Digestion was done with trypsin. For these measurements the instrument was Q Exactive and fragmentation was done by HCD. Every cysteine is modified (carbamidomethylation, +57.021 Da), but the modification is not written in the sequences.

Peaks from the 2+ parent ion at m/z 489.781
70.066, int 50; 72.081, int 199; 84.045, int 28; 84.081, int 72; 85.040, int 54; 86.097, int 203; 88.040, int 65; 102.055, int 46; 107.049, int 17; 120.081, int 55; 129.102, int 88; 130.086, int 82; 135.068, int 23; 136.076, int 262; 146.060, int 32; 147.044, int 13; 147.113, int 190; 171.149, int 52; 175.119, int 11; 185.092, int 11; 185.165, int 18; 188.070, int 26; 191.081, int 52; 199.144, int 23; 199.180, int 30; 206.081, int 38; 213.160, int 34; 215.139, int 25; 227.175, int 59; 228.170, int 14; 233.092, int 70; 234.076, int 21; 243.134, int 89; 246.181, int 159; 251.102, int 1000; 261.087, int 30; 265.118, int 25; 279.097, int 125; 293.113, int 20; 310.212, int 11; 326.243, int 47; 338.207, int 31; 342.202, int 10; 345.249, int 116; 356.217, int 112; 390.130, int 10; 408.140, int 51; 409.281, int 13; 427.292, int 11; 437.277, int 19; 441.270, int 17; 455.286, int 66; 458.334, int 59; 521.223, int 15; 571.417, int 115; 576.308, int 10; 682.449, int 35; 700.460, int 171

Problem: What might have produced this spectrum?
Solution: DYELIVVK
ID confidence: high, 99%

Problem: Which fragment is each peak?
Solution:
72.081  immonium V
84.045  immonium E-H2O
84.081  immonium K-NH3
86.097  immonium L/I
88.040  a1
102.055  immonium E
129.102  y1-H2O
130.086  y1-NH3
136.076  immonium Y
147.113  y1
171.149  VV-CO internal
185.165  IV-CO internal
199.144  VV internal
199.180  LI-CO internal
213.160  IV internal
215.139  EL-CO internal
227.175  LI internal
228.170  y2-H2O
243.134  EL internal
246.181  y2
251.102  a2
261.087  b2-H2O
265.118  YE-CO internal
279.097  b2
293.113  YE internal
326.243  LIV internal
338.207  ELI-H2O internal
345.249  y3
356.217  ELI internal
390.130  b3-H2O
408.140  b3
455.286  ELIV internal
458.334  y4
521.223  b4
571.417  y5
682.449  y6-H2O
700.460  y6

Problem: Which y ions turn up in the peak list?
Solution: y1, y2, y3, y4, y5 and y6.

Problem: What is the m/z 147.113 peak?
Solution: m/z 147.113 is assigned as y1, that is, the last residue (K), charge 1+.